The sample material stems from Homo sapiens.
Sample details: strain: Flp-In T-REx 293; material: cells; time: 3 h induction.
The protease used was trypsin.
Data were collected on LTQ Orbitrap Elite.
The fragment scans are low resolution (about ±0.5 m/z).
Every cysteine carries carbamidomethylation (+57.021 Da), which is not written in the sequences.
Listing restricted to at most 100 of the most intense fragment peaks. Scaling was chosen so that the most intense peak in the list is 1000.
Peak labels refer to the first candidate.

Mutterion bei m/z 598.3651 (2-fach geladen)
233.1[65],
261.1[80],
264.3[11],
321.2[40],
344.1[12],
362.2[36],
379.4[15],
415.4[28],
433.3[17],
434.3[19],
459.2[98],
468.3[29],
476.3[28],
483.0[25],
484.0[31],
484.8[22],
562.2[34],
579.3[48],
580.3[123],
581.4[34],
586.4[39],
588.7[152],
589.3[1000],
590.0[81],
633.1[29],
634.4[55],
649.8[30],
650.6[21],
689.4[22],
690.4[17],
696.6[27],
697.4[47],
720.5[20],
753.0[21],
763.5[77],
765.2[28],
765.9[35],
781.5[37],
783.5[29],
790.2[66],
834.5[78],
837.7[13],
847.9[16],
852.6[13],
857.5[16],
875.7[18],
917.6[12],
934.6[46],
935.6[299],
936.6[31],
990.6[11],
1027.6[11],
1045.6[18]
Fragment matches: 233.1 is a2, 261.1 is b2, 264.3 is y2, 321.2 is y3, 344.1 is b3-H2O, 362.2 is b3, 433.3 is b4, 434.3 is y4, 459.2 is y9-H2O^2, 468.3 is y9^2, 562.2 is b5, 589.3 is p-H2O^2, 634.4 is y6, 763.5 is y7, 834.5 is y8, 857.5 is b8-H2O, 917.6 is y9-H2O, 935.6 is y9, 936.6 is y9+i, 1045.6 is b10
Putative IDs:
#1 LFTAESLIGLK[+4.0251]	99%
Monoisotopic mass: 1194.7162 Da; Matched intensity: 63%; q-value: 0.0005; Protein: Coatomer subunit delta (ARCN1, P48444); Order taken from the database: L1-F2, S6-L7